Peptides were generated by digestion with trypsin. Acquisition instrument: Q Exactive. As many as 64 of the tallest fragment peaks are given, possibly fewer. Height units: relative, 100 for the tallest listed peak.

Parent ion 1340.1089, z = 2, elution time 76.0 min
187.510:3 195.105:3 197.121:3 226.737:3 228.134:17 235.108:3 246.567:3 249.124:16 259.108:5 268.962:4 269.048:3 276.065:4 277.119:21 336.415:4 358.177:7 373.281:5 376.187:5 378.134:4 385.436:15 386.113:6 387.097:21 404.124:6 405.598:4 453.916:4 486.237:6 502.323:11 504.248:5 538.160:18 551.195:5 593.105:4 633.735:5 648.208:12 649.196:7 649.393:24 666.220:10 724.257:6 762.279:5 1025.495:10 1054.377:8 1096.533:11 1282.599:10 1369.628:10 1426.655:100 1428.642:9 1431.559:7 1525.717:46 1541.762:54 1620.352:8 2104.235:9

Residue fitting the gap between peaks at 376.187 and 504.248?
The spacing comes out at 128.061. That corresponds to glutamine (Q), residue mass 128.059.

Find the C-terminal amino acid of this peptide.
Lysine, i.e. K.

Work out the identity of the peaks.
228.134 (int VQ), 249.124 (a2), 259.108 (b2-H2O), 276.065 (int C[Carbamidomethyl]D), 277.119 (b2), 358.177 (b3-H2O), 373.281 (y3), 376.187 (b3), 404.124 (int QC[Carbamidomethyl]D), 486.237 (b4-H2O), 502.323 (y4), 504.248 (b4), 538.160 (int C[Carbamidomethyl]DFD), 551.195 (int QC[Carbamidomethyl]DF), 649.393 (y5), 762.279 (b6-NH3), 1025.495 (y8), 1096.533 (y9), 1282.599 (y11), 1369.628 (y12), 1426.655 (y13), 1525.717 (y14)

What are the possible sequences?
* EFVQC[Carbamidomethyl]DFDIVGSDAAC[Carbamidomethyl]TDFEILK | 0.99

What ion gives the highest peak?
The peak at m/z 1426.655 belongs to y13, i.e. the last 13 residues (GSDAACTDFEILK), charge 1+.

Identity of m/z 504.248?
The ion b4 accounts for m/z 504.248: the first 4 residues (EFVQ), charge 1+.

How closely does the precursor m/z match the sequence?
The m/z should be 1340.1013 in theory, so the error is +5.7 ppm.